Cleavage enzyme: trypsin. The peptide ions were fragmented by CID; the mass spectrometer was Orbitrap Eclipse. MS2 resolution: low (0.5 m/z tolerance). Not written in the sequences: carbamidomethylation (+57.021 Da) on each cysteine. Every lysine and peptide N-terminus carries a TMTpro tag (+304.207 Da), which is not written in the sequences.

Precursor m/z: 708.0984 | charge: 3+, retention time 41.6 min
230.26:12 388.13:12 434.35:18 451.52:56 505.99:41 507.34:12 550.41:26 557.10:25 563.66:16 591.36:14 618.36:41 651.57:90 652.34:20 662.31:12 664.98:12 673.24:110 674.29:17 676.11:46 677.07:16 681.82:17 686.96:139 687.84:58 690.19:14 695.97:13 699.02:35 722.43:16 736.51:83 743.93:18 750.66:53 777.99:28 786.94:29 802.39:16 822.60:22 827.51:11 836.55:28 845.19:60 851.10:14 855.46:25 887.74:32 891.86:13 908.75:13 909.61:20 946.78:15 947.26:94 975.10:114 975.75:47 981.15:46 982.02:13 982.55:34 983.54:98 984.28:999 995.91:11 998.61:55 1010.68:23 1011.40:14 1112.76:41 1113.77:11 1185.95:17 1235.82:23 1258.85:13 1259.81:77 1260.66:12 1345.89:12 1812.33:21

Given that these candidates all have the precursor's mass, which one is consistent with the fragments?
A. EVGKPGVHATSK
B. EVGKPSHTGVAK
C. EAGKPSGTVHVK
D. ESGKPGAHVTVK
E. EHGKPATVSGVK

The peptide is ESGKPGAHVTVK (D).

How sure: near certain
Matched peaks:
686.96 b8++
651.57 y3+
736.51 b9++
845.19 y11++
451.52 y1+
750.66 y4+
505.99 b4++
618.36 b7++
1112.76 y8+
887.74 y5+
786.94 b10++
777.99 b10-H2O++
557.10 y8++
1235.82 b7+
1010.68 b4+
1113.77 y8+ isotope